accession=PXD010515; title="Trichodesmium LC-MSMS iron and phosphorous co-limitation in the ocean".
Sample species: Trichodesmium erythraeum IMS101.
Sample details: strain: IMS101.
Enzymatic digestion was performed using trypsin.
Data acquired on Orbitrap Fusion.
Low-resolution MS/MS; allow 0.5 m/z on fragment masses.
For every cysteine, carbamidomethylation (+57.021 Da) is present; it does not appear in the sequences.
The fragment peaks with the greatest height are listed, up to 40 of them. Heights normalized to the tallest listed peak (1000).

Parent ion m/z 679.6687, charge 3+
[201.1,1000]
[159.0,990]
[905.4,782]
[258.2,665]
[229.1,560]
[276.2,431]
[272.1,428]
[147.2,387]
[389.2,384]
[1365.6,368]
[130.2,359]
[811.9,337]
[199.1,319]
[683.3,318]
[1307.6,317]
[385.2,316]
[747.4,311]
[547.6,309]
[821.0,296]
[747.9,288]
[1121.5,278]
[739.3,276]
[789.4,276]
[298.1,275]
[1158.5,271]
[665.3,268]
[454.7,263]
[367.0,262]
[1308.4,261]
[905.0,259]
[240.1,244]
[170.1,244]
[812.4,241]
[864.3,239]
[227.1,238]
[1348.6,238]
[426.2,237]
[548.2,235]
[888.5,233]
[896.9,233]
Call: VEWEQSDYNRLDIIEK
Confidence: 99%
Also possible: none found
Modifications: none
Elemental formula: C90H137N23O31
Explained intensity: 52%
Cleavages seen: 8 of 15
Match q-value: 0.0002
Protein match: Exoribonuclease II (Tery_3730, Q10Y88)
Position in protein: 170-185
Species: Trichodesmium erythraeum
Precursor neutral mass: 2035.984 Da
Order not fixed by the main ion series: V1-E2, S6-R10, L11-I13
Annotation:
[201.1,1000] <a2>
[159.0,990] <imm W>
[905.4,782] <y14++>
[258.2,665] <y2-H2O>
[229.1,560] <b2>
[276.2,431] <y2>
[272.1,428] <?>
[147.2,387] <y1>
[389.2,384] <y3>
[1365.6,368] <y11>
[130.2,359] <?>
[811.9,337] <y13++>
[199.1,319] <?>
[683.3,318] <y11++>
[1307.6,317] <b10>
[385.2,316] <?>
[747.4,311] <y12++>
[547.6,309] <?>
[821.0,296] <?>
[747.9,288] <?>
[1121.5,278] <?>
[739.3,276] <?>
[789.4,276] <?>
[298.1,275] <?>
[1158.5,271] <?>
[665.3,268] <?>
[454.7,263] <?>
[367.0,262] <?>
[1308.4,261] <b10 isotope>
[905.0,259] <?>
[240.1,244] <?>
[170.1,244] <?>
[812.4,241] <?>
[864.3,239] <?>
[227.1,238] <?>
[1348.6,238] <y11-NH3>
[426.2,237] <?>
[548.2,235] <?>
[888.5,233] <?>
[896.9,233] <?>